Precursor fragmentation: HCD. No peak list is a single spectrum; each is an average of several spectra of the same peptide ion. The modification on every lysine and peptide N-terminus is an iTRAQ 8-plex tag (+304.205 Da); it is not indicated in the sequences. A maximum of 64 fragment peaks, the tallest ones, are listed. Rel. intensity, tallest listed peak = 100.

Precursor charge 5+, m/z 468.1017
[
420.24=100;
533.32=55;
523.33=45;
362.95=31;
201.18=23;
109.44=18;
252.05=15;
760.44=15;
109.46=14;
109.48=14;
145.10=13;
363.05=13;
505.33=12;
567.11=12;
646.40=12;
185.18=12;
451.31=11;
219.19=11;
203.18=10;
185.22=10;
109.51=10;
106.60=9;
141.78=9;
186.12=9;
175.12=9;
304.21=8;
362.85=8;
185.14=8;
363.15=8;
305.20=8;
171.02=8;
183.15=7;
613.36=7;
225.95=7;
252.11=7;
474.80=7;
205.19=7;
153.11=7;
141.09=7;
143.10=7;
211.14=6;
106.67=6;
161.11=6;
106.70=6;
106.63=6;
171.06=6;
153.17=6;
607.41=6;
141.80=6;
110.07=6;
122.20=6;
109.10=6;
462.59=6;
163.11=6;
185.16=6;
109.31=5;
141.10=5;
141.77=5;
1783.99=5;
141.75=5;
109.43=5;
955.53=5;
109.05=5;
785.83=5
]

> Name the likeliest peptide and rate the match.
DIINVKPLIDRK
Posterior probability: 99%
Other candidates: none found

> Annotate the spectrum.
304.21 y2++, 305.20 intact tag, 420.24 b1, 451.31 y1, 474.80 y5++, 505.33 a2, 523.33 y6++, 533.32 b2, 607.41 y2, 646.40 b3, 760.44 b4

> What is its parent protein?
Oxygen-evolving enhancer protein 3-1, chloroplastic (PSBQ1, Q9XFT3), residues 133 to 144.

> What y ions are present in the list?
y1, y2, y5 and y6.

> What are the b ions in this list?
b1, b2, b3 and b4.